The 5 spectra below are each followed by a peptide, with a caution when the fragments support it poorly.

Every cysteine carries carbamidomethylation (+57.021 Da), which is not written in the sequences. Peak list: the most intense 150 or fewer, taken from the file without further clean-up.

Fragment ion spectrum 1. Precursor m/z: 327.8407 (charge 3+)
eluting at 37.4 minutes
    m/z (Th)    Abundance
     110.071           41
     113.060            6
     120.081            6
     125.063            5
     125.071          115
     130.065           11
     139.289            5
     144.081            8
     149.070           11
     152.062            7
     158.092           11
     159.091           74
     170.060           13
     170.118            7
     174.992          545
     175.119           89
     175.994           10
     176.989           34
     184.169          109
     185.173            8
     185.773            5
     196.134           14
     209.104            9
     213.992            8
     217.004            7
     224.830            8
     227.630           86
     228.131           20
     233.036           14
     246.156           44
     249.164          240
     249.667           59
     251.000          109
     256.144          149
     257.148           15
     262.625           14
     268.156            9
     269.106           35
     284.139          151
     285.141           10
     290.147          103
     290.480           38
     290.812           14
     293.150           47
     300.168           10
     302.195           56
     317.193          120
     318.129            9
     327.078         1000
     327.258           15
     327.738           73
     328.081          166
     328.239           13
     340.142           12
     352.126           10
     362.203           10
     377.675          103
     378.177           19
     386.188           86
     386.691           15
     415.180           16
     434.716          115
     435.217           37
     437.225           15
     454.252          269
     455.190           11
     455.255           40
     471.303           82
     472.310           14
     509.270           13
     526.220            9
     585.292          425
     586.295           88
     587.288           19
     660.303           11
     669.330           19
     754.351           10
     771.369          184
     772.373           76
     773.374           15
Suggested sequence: IPWMHAAR
Confidence in the match: almost certain, 99%
Labelled peaks: 175.119 = y1; 246.156 = y2; 317.193 = y3; 454.252 = y4; 227.630 = y4^2; 585.292 = y5; 293.150 = y5^2; 771.369 = y6; 386.188 = y6^2; 434.716 = y7^2; 290.147 = y7^3; 158.092 = y1-NH3; 300.168 = y3-NH3; 437.225 = y4-NH3; 754.351 = y6-NH3; 377.675 = y6-NH3^2; 209.104 = internal HA; 256.144 = internal PW-CO; 269.106 = internal MH; 284.139 = internal PW; 318.129 = internal WM; 340.142 = internal MHA; 415.180 = internal PWM; 526.220 = internal WMHA; 110.071 = immonium H; 159.091 = immonium W; 228.131 = y4^2 13C; 257.148 = internal PW-CO 13C; 285.141 = internal PW 13C; 290.480 = y7^3 13C; 290.812 = y7^3 13C2; 378.177 = y6-NH3^2 13C; 386.691 = y6^2 13C; 435.217 = y7^2 13C; 455.255 = y4 13C; 586.295 = y5 13C; 772.373 = y6 13C; 773.374 = y6 13C2

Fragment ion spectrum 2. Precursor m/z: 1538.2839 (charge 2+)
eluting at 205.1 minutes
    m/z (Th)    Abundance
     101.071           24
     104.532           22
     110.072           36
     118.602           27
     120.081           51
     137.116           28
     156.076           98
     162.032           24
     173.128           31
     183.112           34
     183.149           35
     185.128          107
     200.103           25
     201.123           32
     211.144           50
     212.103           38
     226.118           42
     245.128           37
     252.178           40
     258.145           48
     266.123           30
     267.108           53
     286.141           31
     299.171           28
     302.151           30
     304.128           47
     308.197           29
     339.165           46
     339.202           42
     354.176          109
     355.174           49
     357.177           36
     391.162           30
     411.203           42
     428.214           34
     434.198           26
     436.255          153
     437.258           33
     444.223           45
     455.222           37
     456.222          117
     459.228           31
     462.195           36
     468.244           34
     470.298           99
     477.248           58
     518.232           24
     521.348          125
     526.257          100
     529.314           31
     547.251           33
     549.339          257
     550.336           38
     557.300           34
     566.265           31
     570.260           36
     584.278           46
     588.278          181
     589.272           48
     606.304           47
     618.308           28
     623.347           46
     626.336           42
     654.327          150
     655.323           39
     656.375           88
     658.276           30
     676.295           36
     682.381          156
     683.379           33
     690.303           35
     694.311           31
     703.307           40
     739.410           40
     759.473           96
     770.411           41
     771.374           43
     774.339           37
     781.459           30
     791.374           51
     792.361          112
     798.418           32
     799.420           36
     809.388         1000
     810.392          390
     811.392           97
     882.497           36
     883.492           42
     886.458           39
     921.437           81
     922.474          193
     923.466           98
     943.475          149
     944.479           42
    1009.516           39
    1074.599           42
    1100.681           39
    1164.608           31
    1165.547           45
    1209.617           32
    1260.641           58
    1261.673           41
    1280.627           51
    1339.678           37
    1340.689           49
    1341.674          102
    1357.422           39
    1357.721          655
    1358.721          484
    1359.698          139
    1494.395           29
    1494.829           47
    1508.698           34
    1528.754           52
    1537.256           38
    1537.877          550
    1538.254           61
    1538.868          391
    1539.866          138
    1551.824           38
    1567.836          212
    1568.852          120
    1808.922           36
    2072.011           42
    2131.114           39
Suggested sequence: LSSSFGNLDPFGTGQPLPPLQIPQQTAQH
Confidence in the match: highly likely, 90%
Labelled peaks: 156.076 = y1; 355.174 = y3; 456.222 = y4; 584.278 = y5; 809.388 = y7; 922.474 = y8; 1357.721 = y12; 1567.836 = y14; 201.123 = b2; 921.437 = b9; 1165.547 = b11; 1508.698 = b15; 266.123 = y2-H2O; 267.108 = y2-NH3; 566.265 = y5-H2O; 791.374 = y7-H2O; 792.361 = y7-NH3; 1340.689 = y12-NH3; 183.112 = b2-H2O; 357.177 = b4-H2O; 676.295 = b7-NH3; 173.128 = a2; 183.149 = internal PL-CO; 200.103 = internal AQ; 211.144 = internal PL; 226.118 = internal QP; 245.128 = internal PF; 302.151 = internal PFG; 308.197 = internal PLP; 339.202 = internal QPL; 354.176 = internal PQQ; 436.255 = internal QPLP; 455.222 = internal PQQT; 526.257 = internal PQQTA; 549.339 = internal PPLQI; 588.278 = internal PFGTGQ; 101.071 = immonium Q; 110.072 = immonium H; 120.081 = immonium F; 437.258 = internal QPLP 13C; 810.392 = y7 13C; 811.392 = y7 13C2; 1358.721 = y12 13C; 1568.852 = y14 13C

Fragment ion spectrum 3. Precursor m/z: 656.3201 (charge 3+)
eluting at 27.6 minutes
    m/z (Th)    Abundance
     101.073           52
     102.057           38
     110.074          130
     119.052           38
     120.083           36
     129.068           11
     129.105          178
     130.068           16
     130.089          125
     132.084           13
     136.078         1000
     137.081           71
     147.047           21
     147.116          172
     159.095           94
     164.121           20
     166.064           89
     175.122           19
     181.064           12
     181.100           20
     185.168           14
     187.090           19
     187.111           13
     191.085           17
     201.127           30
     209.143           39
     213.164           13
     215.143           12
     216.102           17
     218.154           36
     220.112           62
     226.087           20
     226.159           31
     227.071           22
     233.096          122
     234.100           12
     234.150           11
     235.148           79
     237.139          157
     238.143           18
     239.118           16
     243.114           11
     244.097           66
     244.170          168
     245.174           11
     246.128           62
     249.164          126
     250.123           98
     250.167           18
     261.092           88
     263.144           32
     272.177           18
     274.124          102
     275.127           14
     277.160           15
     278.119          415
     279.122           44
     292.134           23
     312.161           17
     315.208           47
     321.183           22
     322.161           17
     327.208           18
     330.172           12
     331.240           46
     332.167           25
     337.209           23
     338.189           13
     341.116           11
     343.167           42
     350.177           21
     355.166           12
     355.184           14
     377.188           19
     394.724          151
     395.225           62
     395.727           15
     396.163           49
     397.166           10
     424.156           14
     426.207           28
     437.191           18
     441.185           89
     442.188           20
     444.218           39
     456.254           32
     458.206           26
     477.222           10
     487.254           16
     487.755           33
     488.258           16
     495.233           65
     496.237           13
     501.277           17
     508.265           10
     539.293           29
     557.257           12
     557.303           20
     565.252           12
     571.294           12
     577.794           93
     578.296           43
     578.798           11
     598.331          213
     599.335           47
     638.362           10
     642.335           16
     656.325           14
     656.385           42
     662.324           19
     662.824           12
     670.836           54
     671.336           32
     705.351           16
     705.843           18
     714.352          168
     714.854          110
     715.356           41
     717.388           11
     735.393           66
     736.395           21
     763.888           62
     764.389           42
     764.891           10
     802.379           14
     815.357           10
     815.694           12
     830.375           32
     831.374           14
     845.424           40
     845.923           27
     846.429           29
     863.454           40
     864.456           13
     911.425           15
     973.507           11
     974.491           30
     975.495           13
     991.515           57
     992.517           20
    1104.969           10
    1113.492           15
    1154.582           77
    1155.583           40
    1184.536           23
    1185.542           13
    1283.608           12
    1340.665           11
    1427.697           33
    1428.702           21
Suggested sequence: YNYVSWYQQ(+0.98)HPGKAPK
Confidence in the match: about even, 60%
Also possible: YNYVSWYQ(+0.98)QHPGKAPK - less likely, 35%
Same sequence; the site is what is uncertain.
Labelled peaks (best match): 147.116 = y1; 244.170 = y2; 315.208 = y3; 863.454 = y8; 991.515 = y9; 1154.582 = y10; 577.794 = y10^2; 1340.665 = y11; 670.836 = y11^2; 1427.697 = y12; 714.352 = y12^2; 763.888 = y13^2; 845.424 = y14^2; 278.119 = b2; 441.185 = b3; 130.089 = y1-NH3; 717.388 = y7-NH3; 974.491 = y9-NH3; 487.755 = y9-NH3^2; 662.324 = y11-NH3^2; 705.351 = y12-H2O^2; 705.843 = y12-NH3^2; 261.092 = b2-NH3; 424.156 = b3-NH3; 250.123 = a2; 110.074 = immonium H; 136.078 = immonium Y; 159.095 = immonium W; 137.081 = immonium Y 13C; 245.174 = y2 13C; 279.122 = b2 13C; 442.188 = b3 13C; 488.258 = y9-NH3^2 13C; 578.296 = y10^2 13C; 578.798 = y10^2 13C2; 662.824 = y11-NH3^2 13C; 671.336 = y11^2 13C; 714.854 = y12^2 13C; 715.356 = y12^2 13C2; 764.389 = y13^2 13C; 764.891 = y13^2 13C2; 845.923 = y14^2 13C; 846.429 = y14^2 13C2; 864.456 = y8 13C; 975.495 = y9-NH3 13C; 992.517 = y9 13C; 1155.583 = y10 13C; 1428.702 = y12 13C

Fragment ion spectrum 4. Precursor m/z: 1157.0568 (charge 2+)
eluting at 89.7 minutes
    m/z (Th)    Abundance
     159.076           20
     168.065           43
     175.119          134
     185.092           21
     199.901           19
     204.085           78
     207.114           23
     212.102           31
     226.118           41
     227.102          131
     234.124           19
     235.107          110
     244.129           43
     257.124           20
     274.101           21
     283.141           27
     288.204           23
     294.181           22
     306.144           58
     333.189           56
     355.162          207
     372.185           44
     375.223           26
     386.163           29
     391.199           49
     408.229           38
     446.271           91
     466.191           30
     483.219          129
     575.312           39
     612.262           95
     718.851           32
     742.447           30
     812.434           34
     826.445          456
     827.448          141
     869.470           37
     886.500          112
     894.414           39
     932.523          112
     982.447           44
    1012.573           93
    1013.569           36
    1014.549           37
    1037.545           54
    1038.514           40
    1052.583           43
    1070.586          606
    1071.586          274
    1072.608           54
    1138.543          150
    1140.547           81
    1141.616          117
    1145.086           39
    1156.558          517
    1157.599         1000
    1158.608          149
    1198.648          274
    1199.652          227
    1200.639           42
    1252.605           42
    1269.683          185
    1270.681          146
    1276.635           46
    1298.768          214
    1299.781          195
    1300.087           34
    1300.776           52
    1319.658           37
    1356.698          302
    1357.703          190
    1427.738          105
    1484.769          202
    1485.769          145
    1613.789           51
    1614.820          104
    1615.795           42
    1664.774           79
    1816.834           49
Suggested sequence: SEPEQQEGASAGAPSPTLELASR as its M+1 isotope
Confidence in the match: highly likely, 90%
Labelled peaks: 175.119 = y1; 333.189 = y3; 446.271 = y4; 575.312 = y5; 886.500 = y8; 1070.586 = y10; 1141.616 = y11; 1198.648 = y12; 1269.683 = y13; 1356.698 = y14; 1427.738 = y15; 1484.769 = y16; 1613.789 = y17; 869.470 = y8-NH3; 1052.583 = y10-H2O; 1156.558 = precursor^2; 159.076 = internal AS; 185.092 = internal PS; 226.118 = internal GAP; 227.102 = internal EP; 257.124 = internal QQ; 355.162 = internal PEQ; 483.219 = internal PEQQ; 612.262 = internal PEQQE; 1071.586 = y10 13C; 1199.652 = y12 13C; 1270.681 = y13 13C; 1357.703 = y14 13C; 1485.769 = y16 13C

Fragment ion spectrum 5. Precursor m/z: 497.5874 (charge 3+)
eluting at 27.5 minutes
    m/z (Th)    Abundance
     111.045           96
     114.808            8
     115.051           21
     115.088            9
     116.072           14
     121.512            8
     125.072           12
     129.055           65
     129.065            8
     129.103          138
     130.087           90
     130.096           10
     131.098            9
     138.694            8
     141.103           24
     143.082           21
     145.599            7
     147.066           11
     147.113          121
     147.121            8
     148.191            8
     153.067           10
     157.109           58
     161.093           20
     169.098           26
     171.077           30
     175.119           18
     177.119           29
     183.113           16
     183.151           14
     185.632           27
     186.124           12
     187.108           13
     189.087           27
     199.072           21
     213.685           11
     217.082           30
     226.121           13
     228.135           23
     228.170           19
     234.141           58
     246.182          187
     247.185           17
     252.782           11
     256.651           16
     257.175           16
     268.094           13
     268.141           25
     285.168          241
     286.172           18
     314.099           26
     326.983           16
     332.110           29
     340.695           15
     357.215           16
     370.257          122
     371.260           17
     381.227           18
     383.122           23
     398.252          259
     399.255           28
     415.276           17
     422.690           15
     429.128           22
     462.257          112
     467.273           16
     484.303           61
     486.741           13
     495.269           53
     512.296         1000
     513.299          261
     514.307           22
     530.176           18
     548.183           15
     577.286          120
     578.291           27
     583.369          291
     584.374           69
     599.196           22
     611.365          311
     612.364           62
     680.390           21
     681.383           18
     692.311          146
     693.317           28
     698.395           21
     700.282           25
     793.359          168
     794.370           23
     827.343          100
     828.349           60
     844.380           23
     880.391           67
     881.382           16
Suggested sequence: RQINVSTDDSEVK
Confidence in the match: almost certain, 99%
Labelled peaks: 147.113 = y1; 246.182 = y2; 462.257 = y4; 577.286 = y5; 692.311 = y6; 793.359 = y7; 880.391 = y8; 285.168 = b2; 398.252 = b3; 512.296 = b4; 256.651 = b4^2; 611.365 = b5; 698.395 = b6; 129.103 = y1-H2O; 130.087 = y1-NH3; 228.170 = y2-H2O; 357.215 = y3-H2O; 268.141 = b2-NH3; 381.227 = b3-NH3; 495.269 = b4-NH3; 680.390 = b6-H2O; 340.695 = b6-H2O^2; 257.175 = a2; 370.257 = a3; 484.303 = a4; 583.369 = a5; 161.093 = internal ST-CO; 169.098 = internal VS-H2O; 171.077 = internal ST-H2O; 187.108 = internal VS; 189.087 = internal ST; 199.072 = internal TD-H2O; 217.082 = internal TD; 228.135 = internal IN; 314.099 = internal TDD-H2O; 332.110 = internal TDD; 247.185 = y2 13C; 286.172 = b2 13C; 371.260 = a3 13C; 399.255 = b3 13C; 513.299 = b4 13C; 514.307 = b4 13C2; 578.291 = y5 13C; 584.374 = a5 13C; 612.364 = b5 13C; 693.317 = y6 13C

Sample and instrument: organism=Homo sapiens. Peptides were fragmented with HCD.